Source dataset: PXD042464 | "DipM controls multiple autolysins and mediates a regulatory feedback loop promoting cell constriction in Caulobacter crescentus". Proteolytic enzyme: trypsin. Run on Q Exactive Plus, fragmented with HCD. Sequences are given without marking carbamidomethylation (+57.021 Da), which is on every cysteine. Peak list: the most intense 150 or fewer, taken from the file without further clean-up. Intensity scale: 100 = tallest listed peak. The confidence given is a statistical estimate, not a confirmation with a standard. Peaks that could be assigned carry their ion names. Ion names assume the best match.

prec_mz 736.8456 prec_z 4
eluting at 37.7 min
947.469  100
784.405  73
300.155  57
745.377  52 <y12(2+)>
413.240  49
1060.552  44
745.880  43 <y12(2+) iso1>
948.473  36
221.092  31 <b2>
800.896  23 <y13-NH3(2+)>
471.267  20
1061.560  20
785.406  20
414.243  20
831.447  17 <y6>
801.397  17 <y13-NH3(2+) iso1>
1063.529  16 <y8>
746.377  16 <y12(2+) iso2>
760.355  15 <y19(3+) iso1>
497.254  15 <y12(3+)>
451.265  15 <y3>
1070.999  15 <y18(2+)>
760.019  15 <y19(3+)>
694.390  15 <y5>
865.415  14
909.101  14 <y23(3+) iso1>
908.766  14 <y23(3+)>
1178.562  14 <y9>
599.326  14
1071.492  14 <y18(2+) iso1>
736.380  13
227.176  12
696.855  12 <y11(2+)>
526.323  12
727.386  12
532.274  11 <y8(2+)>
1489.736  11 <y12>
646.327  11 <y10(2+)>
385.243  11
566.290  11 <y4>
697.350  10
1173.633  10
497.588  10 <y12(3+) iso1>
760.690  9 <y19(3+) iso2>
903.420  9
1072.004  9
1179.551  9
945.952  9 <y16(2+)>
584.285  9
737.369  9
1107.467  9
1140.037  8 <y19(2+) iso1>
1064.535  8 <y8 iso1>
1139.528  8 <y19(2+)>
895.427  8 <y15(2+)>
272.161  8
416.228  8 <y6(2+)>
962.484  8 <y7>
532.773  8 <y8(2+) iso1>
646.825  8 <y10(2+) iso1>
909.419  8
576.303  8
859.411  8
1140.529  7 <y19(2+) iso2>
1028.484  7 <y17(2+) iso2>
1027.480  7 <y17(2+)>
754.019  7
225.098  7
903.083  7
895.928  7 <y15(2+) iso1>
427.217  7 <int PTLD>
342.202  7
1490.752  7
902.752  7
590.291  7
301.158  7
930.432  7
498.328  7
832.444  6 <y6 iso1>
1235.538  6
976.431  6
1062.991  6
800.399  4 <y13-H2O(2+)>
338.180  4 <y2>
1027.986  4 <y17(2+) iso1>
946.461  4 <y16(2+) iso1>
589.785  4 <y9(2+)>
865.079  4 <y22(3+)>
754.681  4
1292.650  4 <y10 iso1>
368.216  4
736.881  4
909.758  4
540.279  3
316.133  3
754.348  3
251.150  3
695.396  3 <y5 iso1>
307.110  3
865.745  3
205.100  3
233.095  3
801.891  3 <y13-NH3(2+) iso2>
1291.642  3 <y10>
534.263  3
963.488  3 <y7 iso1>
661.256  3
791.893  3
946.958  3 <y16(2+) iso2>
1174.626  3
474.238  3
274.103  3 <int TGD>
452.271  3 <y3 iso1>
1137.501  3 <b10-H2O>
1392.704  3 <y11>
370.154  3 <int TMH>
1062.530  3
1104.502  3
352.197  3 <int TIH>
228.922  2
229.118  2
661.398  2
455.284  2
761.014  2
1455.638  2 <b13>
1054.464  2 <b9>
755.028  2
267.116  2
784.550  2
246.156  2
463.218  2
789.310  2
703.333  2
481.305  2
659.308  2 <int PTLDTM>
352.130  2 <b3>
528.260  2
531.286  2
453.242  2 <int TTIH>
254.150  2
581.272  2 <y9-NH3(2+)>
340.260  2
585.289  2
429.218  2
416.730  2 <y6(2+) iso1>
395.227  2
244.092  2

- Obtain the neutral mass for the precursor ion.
  That works out to 2943.353 Da: (m/z − 1.00728) × 4.

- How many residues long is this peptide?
  A total of 25 residues.

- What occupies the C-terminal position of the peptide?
  Arginine (R)

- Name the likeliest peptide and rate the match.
  #1 GYMTTIHSYTGDQPTLDTMHKDLYR 99%
Probably co-isolated: ADILLYGQQGPAAR/2 at m/z 736.90, with y2 246.156, b3 300.155, b4 413.240, y4 414.243, y5 471.267, b5 526.323, y6 599.326, y7 727.386, y8 784.405, y9 947.469, y10 1060.552, y11 1173.633